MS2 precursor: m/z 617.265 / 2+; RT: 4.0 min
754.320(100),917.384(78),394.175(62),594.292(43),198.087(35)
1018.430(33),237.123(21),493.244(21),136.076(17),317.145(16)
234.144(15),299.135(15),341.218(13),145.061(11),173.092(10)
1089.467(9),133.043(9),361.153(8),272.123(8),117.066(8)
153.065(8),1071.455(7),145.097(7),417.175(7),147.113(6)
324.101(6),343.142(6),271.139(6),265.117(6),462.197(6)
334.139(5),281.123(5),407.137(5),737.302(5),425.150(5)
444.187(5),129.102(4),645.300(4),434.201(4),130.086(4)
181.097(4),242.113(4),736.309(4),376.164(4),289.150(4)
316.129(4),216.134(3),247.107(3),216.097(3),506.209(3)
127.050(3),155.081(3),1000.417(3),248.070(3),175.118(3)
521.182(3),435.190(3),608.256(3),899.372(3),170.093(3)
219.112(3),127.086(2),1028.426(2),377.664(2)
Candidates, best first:
* GSATYC[Carbamidomethyl]TVC[Carbamidomethyl]SK | 99%
Modified residues: carbamidomethylation on C6 and carbamidomethylation on C9
Calculated monoisotopic mass: 1232.5166 Da
Matched intensity: 86%
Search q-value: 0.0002
Fragment assignments: a2 = 117.066, b2-H2O = 127.050, y1-H2O = 129.102, y1-NH3 = 130.086, Imm-C(cam) = 133.043, Imm-Y = 136.076, b2 = 145.061, int. AT-CO = 145.097, y1 = 147.113, int. AT-H2O = 155.081, int. AT = 173.092, b3-H2O = 198.087, b3 = 216.097, y2-H2O = 216.134, y2 = 234.144, int. TY-CO = 237.123, int. TY-H2O = 247.107, int. C[Carbamidomethyl]S = 248.070, int. TY = 265.117, a4 = 289.150, b4-H2O = 299.135, b4 = 317.145, int. YC[Carbamidomethyl] = 324.101, int. C[Carbamidomethyl]TV-H2O = 343.142, int. C[Carbamidomethyl]TV = 361.153, y3-H2O = 376.164, y6++ = 377.664, y3 = 394.175, int. TYC[Carbamidomethyl]-H2O = 407.137, int. TYC[Carbamidomethyl] = 425.150, b5-H2O = 462.197, y4 = 493.244, int. C[Carbamidomethyl]TVC[Carbamidomethyl] = 521.182, y5 = 594.292, precursor-H2O++ = 608.256, y6-H2O = 736.309, y6 = 754.320, y7-H2O = 899.372, y7 = 917.384, y8-H2O = 1000.417, y8 = 1018.430, y9-H2O = 1071.455, y9 = 1089.467

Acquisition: Protease for the digest: trypsin. The peptides were measured on Orbitrap Fusion Lumos.